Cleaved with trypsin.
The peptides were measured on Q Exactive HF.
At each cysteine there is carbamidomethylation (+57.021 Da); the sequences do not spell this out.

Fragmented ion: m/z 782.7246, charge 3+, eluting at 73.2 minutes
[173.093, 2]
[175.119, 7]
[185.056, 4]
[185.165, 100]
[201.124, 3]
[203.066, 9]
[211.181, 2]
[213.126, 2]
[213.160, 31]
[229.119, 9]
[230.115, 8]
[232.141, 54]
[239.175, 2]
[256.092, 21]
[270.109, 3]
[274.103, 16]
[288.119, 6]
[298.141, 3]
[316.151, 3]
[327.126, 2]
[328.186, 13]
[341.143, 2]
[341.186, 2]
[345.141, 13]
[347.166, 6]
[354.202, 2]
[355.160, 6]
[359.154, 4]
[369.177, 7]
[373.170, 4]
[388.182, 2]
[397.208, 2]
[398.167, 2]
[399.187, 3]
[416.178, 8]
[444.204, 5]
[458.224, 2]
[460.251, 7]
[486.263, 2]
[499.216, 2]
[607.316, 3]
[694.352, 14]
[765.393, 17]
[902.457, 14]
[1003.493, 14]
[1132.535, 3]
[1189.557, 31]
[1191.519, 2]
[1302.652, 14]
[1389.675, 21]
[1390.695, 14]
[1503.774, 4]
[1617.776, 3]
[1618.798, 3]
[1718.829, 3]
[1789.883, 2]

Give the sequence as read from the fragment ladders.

The neutral mass is 2345.152 Da for the 3+ precursor at m/z 782.7246.

Stepping through the y ions from the C-terminus, beginning from water plus a proton (19.018):
y1 175.119: +156.101 = R
y2 232.141: +57.022 = G
y3 347.166: +115.025 = D
y4 460.251: +113.085 = L/I
y5 607.316: +147.065 = F
y6 694.352: +87.036 = S
y7 765.393: +71.041 = A
y8 902.457: +137.064 = H
y9 1003.493: +101.036 = T
y10 1132.535: +129.042 = E
y11 1189.557: +57.022 = G
y12 1302.652: +113.095 = L/I
y13 1389.675: +87.023 = S
y15 1617.776: +228.101 = a gap that could be D + L/I, or E + V, or M + P, or N + N
y16 1718.829: +101.053 = T
y17 1789.883: +71.054 = A
Remaining mass between the last y ion and MH+: 556.28 = a gap that this step does not resolve

b ions read from the N-terminal end; the starting point is a proton (1.007):
b2 213.160: +212.153 = a gap that could be L/I + V
b3 328.186: +115.026 = D
b5 486.263: +158.077 = a gap that could be A + S, or G + T

b 486.263 plus y 1789.883 differs from the neutral mass plus two protons by 71.02 = A

Sequence with mass gaps: <gap 212.153>D<gap 158.077>AAT<gap 228.101>SLGETHASFLDGR. L = Leu or Ile.

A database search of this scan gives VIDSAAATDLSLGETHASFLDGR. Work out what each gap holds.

Gap 212.153 -> VI (212.152)
Gap 158.077 -> SA (158.069)
Gap 228.101 -> DL (228.111)
The peptide's calculated mass is 2345.150 Da.

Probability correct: 0.99
Peak labels:
185.17,a2
232.14,y2
1189.56,y11
213.16,b2
256.09,internal DSA-H2O
1389.68,y13
765.39,y7
274.10,internal DSA
902.46,y8
694.35,y6
1302.65,y12
1003.49,y9
345.14,internal DSAA
328.19,b3
203.07,internal DS
229.12,internal ID
230.12,internal SAA
460.25,y4
175.12,y1
347.17,y3
288.12,internal ATD
359.15,internal AATD
185.06,internal DS-H2O
316.15,internal IDS
1718.83,y16
298.14,internal IDS-H2O
201.12,internal LS
270.11,internal ATD-H2O
1132.54,y10
607.32,y5
1617.78,y15
397.21,b4-H2O
1789.88,y17
173.09,internal AT
486.26,b5